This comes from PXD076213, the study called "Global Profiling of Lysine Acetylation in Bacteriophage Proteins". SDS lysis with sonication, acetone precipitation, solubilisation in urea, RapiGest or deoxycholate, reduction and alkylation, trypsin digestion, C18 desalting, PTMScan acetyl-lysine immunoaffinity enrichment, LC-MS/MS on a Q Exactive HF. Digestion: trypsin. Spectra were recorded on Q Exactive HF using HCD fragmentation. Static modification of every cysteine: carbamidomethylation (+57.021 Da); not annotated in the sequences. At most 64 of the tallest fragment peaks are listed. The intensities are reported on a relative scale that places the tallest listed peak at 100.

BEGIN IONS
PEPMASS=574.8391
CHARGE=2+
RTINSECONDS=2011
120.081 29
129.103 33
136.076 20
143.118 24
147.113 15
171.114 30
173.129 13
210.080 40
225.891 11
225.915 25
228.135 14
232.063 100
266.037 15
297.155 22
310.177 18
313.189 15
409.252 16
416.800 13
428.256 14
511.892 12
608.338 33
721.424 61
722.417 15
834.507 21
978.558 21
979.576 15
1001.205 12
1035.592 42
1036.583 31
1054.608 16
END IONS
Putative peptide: LGGSILAQVYK
Assignment confidence: 99%
Explained intensity: 55%
Cleavages seen: 9 of 10
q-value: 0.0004
Measured neutral mass: 1147.664 Da
Annotated peaks:
- 129.10: y1-H2O
- 136.08: imm Y
- 143.12: a2
- 147.11: y1
- 171.11: b2
- 228.14: b3
- 297.16: b4-H2O
- 310.18: y2
- 313.19: LAQ internal
- 409.25: y3
- 428.26: b5
- 608.34: y5
- 721.42: y6
- 722.42: b8-H2O
- 834.51: y7
- 978.56: y9
- 1035.59: y10